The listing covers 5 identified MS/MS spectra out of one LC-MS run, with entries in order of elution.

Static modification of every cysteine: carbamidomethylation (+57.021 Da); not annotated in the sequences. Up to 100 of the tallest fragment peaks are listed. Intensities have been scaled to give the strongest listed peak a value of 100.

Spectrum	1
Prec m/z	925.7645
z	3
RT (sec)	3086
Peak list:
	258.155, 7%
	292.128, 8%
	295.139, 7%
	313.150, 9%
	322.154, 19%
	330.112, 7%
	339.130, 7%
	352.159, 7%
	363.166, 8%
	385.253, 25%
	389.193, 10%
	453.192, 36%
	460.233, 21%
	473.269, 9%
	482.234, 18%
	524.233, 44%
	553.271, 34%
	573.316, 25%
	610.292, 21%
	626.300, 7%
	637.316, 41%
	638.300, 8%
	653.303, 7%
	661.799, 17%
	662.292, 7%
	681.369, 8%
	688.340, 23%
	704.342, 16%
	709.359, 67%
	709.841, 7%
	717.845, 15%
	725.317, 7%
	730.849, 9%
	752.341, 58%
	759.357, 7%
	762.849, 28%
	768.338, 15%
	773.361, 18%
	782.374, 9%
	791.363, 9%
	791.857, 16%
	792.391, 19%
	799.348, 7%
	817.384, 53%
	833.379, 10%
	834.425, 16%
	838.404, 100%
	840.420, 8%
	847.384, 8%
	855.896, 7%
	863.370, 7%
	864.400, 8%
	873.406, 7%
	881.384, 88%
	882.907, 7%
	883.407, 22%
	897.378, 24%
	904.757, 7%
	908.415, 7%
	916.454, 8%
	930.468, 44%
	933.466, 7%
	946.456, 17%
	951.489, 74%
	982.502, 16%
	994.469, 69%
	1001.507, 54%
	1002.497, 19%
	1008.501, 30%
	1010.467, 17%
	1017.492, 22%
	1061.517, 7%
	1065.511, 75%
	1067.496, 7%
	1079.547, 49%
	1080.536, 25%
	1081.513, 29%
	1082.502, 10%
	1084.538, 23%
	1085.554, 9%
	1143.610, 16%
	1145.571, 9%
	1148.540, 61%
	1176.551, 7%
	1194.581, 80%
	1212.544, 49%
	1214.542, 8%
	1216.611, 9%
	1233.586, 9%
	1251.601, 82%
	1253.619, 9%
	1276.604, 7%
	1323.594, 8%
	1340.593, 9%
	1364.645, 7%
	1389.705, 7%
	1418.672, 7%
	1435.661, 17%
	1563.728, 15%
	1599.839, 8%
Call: LSGSHAGVEIGADGPSQM(ox)ALEDLAMM(ox)R - highly likely; or LSGSHAGVEIGADGPSQM(ox)ALEDLAM(ox)MR - less likely
The fragments leave the site open.
Formula: C113H187N33O42S3
Protein's organism: Frankia alni
Matched peaks under the best match: 838.404 = b9, 881.384 = y7, 1251.601 = b14, 1194.581 = b13, 1065.511 = y9, 951.489 = b10, 994.469 = y8, 709.359 = b8, 1148.540 = y10-CH4SO, 752.341 = y6, 1001.507 = y9-CH4SO, 817.384 = y7-CH4SO, 1079.547 = b12, 1212.544 = y10, 524.233 = y4, 930.468 = y8-CH4SO, 637.316 = y5, 453.192 = y3, 553.271 = b6, 1008.501 = b11, 762.849 = y13++, 573.316 = y5-CH4SO, 688.340 = y6-CH4SO, 610.292 = b7, 460.233 = y4-CH4SO, 322.154 = y2, 482.234 = b5, 773.361 = b17-H2O++, 1435.661 = b16, 661.799 = y11-H2O++, 1563.728 = b17, 389.193 = y3-CH4SO, 313.150 = int PSQ, 1340.593 = y11, 1233.586 = b14-H2O, 730.849 = y13-CH4SO++, 782.374 = b17++, 791.363 = y14++, 847.384 = b18-NH3++, 1323.594 = y11-NH3, 681.369 = a8, 258.155 = y2-CH4SO, 759.357 = y14-CH4SO++, 295.139 = int PSQ-H2O, 855.896 = b18++, 1276.604 = y11-CH4SO, 1176.551 = b13-H2O, 882.907 = b19-NH3++, 662.292 = y11-NH3++, 1061.517 = b12-H2O, 863.370 = y7-H2O, 933.466 = b10-H2O, 626.300 = b14++

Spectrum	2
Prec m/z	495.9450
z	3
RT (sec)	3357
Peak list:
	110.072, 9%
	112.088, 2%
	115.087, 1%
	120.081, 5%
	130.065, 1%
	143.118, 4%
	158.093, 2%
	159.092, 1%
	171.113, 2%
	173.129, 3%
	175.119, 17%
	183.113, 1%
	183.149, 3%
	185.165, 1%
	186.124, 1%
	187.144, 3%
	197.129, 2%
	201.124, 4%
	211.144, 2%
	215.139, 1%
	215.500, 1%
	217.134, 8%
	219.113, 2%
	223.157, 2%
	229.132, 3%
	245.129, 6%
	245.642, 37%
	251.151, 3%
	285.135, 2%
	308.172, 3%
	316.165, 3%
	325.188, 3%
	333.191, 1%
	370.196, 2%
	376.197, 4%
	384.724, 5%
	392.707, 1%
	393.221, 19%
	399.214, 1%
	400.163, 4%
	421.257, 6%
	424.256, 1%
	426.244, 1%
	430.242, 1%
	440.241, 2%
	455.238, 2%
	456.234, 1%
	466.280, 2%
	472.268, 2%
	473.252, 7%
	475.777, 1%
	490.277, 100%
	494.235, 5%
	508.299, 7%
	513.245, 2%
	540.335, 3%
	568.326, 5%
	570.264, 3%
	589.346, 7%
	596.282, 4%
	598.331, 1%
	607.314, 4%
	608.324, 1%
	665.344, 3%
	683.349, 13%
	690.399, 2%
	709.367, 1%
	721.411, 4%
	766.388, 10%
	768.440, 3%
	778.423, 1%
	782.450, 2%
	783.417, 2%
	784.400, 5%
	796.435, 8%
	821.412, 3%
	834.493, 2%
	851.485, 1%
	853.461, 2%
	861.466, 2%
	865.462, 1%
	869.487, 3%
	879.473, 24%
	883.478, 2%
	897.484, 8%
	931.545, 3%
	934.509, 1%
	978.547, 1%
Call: LGLHFDLTVPFAR - almost certain
Formula: C71H108N18O17
Protein's organism: Frankia alni
Matched peaks: 490.277 = y4, 245.642 = y4++, 879.473 = b8-H2O, 393.221 = y3, 175.119 = y1, 683.349 = b6, 110.072 = imm. H, 897.484 = b8, 217.134 = int PF-CO, 796.435 = b7, 473.252 = y4-NH3, 589.346 = y5, 421.257 = b4, 245.129 = int PF, 568.326 = b5, 120.081 = imm. F, 376.197 = y3-NH3, 143.118 = a2, 201.124 = int TV, 400.163 = int HFD, 187.144 = int LT-CO, 768.440 = a7, 251.151 = int LH, 316.165 = int PFA, 665.344 = b6-H2O, 229.132 = y2-NH3, 308.172 = int GLH, 869.487 = a8, 173.129 = int TV-CO, 690.399 = y6, 285.135 = int HF, 440.241 = b8-H2O++, 158.093 = y1-NH3, 171.113 = b2, 112.088 = imm. R-NH3, 455.238 = int GLHF, 513.245 = int LHFD, 223.157 = int LH-CO, 472.268 = y4-H2O, 197.129 = int VP, 219.113 = int FA, 978.547 = b9-H2O, 183.113 = int TV-H2O, 215.139 = int LT, 778.423 = b7-H2O

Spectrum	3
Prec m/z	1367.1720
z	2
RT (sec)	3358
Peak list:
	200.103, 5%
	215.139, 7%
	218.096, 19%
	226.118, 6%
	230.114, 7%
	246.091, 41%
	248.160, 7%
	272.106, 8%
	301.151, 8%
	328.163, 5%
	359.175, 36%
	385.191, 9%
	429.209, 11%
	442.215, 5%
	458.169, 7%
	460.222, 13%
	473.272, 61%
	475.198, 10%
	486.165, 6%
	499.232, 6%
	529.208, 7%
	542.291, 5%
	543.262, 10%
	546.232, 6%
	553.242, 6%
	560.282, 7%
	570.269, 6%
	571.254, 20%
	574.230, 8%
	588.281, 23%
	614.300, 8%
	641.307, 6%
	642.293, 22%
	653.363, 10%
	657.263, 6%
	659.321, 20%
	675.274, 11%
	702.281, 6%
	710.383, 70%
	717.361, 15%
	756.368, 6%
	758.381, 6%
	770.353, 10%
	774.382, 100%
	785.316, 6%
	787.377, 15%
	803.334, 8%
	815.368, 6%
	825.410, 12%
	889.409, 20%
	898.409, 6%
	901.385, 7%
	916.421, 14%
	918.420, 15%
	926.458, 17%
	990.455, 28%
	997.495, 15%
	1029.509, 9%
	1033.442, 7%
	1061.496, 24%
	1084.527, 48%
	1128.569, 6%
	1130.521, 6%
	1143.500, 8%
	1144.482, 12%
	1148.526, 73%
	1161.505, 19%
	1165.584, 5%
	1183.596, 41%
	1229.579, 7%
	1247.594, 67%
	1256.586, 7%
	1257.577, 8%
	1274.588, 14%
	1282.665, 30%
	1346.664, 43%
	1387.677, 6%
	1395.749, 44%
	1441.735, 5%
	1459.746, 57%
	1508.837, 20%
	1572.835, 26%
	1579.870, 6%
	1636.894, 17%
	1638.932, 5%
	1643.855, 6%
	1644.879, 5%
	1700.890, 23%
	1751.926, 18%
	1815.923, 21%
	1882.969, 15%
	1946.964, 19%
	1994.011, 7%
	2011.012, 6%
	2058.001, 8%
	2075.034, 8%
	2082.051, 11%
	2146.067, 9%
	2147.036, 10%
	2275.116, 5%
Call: NMITGAAQMDGAILVVSATDGPM(ox)PQTK - almost certain
Formula: C114H193N31O40S3
Protein's organism: Frankia alni
Matched peaks: 774.382 = y7, 1148.526 = y11, 710.383 = y7-CH4SO, 1247.594 = y12, 473.272 = y4, 1459.746 = y14, 1084.527 = y11-CH4SO, 1395.749 = y14-CH4SO, 1346.664 = y13, 246.091 = b2, 1183.596 = y12-CH4SO, 359.175 = b3, 1282.665 = y13-CH4SO, 990.455 = y9, 1572.835 = y15, 1061.496 = y10, 588.281 = b6, 1700.890 = y17, 642.293 = b7-NH3, 1815.923 = y18, 571.254 = b6-NH3, 659.321 = b7, 889.409 = y8, 1508.837 = y15-CH4SO, 1161.505 = b12, 218.096 = a2, 1946.964 = y19, 1751.926 = y18-CH4SO, 926.458 = y9-CH4SO, 1636.894 = y17-CH4SO, 787.377 = b8, 1882.969 = y19-CH4SO, 717.361 = y6, 997.495 = y10-CH4SO, 918.420 = b9, 1274.588 = b13, 460.222 = b4, 1144.482 = b12-NH3, 825.410 = y8-CH4SO, 2082.051 = y21-CH4SO, 653.363 = y6-CH4SO, 770.353 = b8-NH3, 2146.067 = y21, 301.151 = int TGAA, 2058.001 = y20-NH3, 1143.500 = b12-H2O, 2075.034 = y20, 901.385 = b9-NH3, 1033.442 = b10, 1229.579 = y12-H2O, 1256.586 = b13-H2O, 215.139 = int IT, 230.114 = int QT, 248.160 = y2, 1387.677 = b14, 1579.870 = y16-CH4SO, 641.307 = b7-H2O, 756.368 = y7-H2O, 499.232 = b5-H2O, 226.118 = int PQ, 570.269 = b6-H2O, 2011.012 = y20-CH4SO, 1643.855 = y16, 1130.521 = y11-H2O, 328.163 = int GAAQ, 200.103 = int AQ, 1441.735 = y14-H2O, 442.215 = b4-H2O

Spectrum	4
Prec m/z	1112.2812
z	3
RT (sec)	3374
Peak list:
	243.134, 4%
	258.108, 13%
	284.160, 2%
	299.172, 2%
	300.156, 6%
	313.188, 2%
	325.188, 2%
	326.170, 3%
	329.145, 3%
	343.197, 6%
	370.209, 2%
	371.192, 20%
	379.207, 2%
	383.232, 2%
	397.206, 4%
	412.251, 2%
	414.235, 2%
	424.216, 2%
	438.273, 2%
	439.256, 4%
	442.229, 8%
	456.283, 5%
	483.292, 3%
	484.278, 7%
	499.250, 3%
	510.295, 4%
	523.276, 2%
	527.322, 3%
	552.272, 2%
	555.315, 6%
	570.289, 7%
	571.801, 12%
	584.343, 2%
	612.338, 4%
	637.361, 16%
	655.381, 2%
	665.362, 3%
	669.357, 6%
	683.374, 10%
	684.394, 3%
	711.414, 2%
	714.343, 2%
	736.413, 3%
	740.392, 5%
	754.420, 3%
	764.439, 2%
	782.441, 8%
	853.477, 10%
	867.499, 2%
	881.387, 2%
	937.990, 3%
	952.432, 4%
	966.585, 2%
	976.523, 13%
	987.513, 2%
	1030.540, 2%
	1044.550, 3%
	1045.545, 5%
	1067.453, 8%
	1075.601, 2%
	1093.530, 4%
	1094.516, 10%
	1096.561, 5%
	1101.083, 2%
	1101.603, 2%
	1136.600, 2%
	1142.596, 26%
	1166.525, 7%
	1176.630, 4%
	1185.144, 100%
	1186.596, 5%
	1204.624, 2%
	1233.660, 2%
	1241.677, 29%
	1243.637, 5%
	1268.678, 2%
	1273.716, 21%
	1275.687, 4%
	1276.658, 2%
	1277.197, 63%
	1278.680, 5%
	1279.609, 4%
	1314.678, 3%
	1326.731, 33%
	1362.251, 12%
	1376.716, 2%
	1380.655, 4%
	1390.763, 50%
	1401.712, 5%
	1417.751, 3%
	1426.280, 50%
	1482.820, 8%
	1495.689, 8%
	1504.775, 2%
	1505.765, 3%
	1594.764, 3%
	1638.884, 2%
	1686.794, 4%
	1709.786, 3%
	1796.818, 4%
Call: AGELIAGAVALPALNVTLSAGGDAPAAARPAAAGPPR - highly likely
Formula: C146H244N44O45
Protein's organism: Frankia alni
Matched peaks: 1185.144 = y26++, 1277.197 = y28++, 1426.280 = y32++, 1390.763 = y31++, 1326.731 = y29++, 1241.677 = y27++, 1273.716 = y14, 371.192 = b4, 637.361 = y14++, 258.108 = b3, 1362.251 = y30++, 853.477 = b10, 683.374 = b8, 782.441 = b9, 1482.820 = y33++, 484.278 = b5, 300.156 = int GEL, 555.315 = b6, 343.197 = a4, 456.283 = a5, 612.338 = b7, 243.134 = int EL, 1176.630 = y26-NH3++, 1417.751 = y32-NH3++, 937.990 = y21++, 1044.550 = y23++, 527.322 = a6, 736.413 = y8, 665.362 = b8-H2O, 299.172 = int ALN, 313.188 = int IAGA, 655.381 = a8, 1136.600 = y25++, 1101.083 = y24++, 1268.678 = y28-NH3++, 584.343 = a7
Looks chimeric with: GQGDASDVDTLVDACDNIFGR [z=2] - 379.207 = y3, 881.387 = y7, 952.432 = y8, 1067.453 = y9, 1166.525 = y10, 1279.609 = y11, 1380.655 = y12, 1495.689 = y13, 1709.786 = y15, 1796.818 = y16

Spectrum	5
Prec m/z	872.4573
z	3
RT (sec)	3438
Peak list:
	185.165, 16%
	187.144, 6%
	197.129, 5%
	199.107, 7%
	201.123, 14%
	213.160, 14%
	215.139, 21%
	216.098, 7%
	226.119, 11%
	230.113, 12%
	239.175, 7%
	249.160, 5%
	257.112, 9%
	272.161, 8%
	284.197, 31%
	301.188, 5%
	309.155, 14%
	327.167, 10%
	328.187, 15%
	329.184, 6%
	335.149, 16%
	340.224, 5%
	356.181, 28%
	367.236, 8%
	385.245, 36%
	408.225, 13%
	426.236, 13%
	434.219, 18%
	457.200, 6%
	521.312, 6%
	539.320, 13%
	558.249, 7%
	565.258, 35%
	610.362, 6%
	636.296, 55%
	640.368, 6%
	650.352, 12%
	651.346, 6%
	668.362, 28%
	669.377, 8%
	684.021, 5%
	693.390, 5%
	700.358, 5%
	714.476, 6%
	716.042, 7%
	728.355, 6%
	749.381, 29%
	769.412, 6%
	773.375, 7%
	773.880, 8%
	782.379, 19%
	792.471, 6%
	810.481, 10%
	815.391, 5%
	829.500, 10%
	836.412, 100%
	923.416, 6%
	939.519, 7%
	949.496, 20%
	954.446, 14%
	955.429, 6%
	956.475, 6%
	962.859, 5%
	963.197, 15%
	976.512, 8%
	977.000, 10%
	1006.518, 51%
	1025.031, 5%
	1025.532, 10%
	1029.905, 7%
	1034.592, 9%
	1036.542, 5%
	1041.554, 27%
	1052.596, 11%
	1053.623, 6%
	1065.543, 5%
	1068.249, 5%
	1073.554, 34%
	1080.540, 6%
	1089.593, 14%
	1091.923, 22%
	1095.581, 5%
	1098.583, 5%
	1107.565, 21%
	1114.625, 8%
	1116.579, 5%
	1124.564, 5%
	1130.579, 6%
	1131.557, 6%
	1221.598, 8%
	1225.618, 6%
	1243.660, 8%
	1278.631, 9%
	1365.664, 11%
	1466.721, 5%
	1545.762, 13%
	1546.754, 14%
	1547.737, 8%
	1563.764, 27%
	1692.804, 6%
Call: GLLTPGATVLEPTSGNTGISLAMVCR - almost certain
Formula: C111H191N31O37S2
Protein's organism: Frankia alni
Matched peaks: 836.412 = y7, 636.296 = y5, 1006.518 = y9, 385.245 = b4, 565.258 = y4, 284.197 = b3, 749.381 = y6, 1563.764 = y15, 215.139 = int LT, 1107.565 = y10, 949.496 = y8, 782.379 = y15++, 434.219 = y3, 335.149 = y2, 185.165 = int VL-CO, 1546.754 = y15-H2O isotope, 201.123 = int TV, 213.160 = int VL, 539.320 = b6, 1545.762 = y15-H2O, 426.236 = int PGATV, 230.113 = int GAT, 226.119 = int PGA, 1365.664 = y13, 1052.596 = b11, 327.167 = int TPGA, 1278.631 = y12, 1034.592 = b11-H2O, 773.880 = y15-H2O++ isotope, 272.161 = int ATV, 1221.598 = y11, 367.236 = b4-H2O, 216.098 = int NT, 773.375 = y15-H2O++, 558.249 = int PTSGNT, 199.107 = int TP, 1692.804 = y16, 521.312 = b6-H2O, 610.362 = b7, 187.144 = int LT-CO, 329.184 = int GATV, 197.129 = int LT-H2O, 693.390 = b8-H2O, 1466.721 = y14

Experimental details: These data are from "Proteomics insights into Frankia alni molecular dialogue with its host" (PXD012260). Sample source (organism): Frankia alni ACN14a. The sample: strain: ACN14a. Digestion enzyme: trypsin. Which instrument? Q Exactive.